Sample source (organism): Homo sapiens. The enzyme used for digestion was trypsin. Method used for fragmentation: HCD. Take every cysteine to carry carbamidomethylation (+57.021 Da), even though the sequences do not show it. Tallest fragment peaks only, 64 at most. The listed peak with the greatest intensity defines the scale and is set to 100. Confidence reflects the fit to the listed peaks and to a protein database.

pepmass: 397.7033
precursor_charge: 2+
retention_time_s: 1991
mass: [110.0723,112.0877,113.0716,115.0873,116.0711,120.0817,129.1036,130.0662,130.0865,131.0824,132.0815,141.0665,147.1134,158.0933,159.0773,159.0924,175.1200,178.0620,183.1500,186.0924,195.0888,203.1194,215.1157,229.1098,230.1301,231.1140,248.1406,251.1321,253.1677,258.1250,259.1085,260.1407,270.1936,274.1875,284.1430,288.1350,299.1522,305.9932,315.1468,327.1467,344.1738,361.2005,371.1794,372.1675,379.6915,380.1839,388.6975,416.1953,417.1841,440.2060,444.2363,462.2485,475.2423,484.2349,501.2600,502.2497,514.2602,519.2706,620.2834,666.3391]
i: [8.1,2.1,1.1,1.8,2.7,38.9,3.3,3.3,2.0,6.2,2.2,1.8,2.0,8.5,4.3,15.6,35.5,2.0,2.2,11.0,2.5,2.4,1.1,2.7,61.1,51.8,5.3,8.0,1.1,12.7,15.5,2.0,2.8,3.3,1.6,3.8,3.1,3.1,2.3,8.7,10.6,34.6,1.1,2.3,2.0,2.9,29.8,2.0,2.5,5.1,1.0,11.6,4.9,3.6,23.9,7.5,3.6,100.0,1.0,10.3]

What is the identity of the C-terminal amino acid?
Residue: arginine (R).

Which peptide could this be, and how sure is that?
QFGTWR
Conf.: high, 99%

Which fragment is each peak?
175.1200 y1; 361.2005 y2; 462.2485 y3; 519.2706 y4; 260.1407 y4²⁺; 666.3391 y5; 620.2834 b5; 158.0933 y1-NH3; 344.1738 y2-NH3; 444.2363 y3-H2O; 501.2600 y4-H2O; 251.1321 y4-H2O²⁺; 258.1250 b2-H2O; 259.1085 b2-NH3; 315.1468 b3-H2O; 416.1953 b4-H2O; 417.1841 b4-NH3; 248.1406 a2; 388.6975 precursor-H2O²⁺; 131.0824 int(GT-CO); 141.0665 int(GT-H2O); 159.0773 int(GT); 288.1350 int(TW); 112.0877 imm R-NH3; 120.0817 imm F; 159.0924 imm W

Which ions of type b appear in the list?
b5.

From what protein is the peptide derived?
Translin-associated protein X (TSNAX, Q99598), residues 174 to 179.

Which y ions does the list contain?
y1, y2, y3, y4 and y5.